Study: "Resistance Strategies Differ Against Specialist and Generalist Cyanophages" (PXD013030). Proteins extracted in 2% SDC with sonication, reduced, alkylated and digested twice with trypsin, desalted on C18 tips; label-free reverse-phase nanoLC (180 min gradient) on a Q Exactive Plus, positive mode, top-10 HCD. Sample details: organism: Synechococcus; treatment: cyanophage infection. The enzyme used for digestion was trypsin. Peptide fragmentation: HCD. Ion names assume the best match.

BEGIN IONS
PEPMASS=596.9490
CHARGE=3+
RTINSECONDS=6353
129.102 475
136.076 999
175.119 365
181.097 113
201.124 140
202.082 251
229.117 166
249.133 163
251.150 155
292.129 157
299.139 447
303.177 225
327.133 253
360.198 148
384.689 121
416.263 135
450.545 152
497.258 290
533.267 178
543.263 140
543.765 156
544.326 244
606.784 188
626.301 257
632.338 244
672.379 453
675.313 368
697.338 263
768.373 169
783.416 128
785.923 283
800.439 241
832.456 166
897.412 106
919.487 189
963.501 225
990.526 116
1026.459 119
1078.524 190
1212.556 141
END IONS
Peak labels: immonium Y at 136.076; a2 at 299.139; y12++ at 675.313; y1 at 175.119; y4 at 497.258; y6 at 697.338; y5 at 626.301; b2 at 327.133; y11++ at 606.784; y7 at 768.373; int VE at 229.117; y4++ at 249.133; int LH at 251.150; y12+++ at 450.545; y3 at 360.198; y11 at 1212.556; int VE-CO at 201.124; y7++ at 384.689; y9 at 1026.459; y8 at 897.412
Peptide candidates: {"YYLHSVEEAAEHNAR": 0.99}
Modifications: none
Elemental formula: C78H113N23O26
Error: +1.4 ppm
Matched intensity: 54%
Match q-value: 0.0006
Precursor neutral mass: 1787.825 Da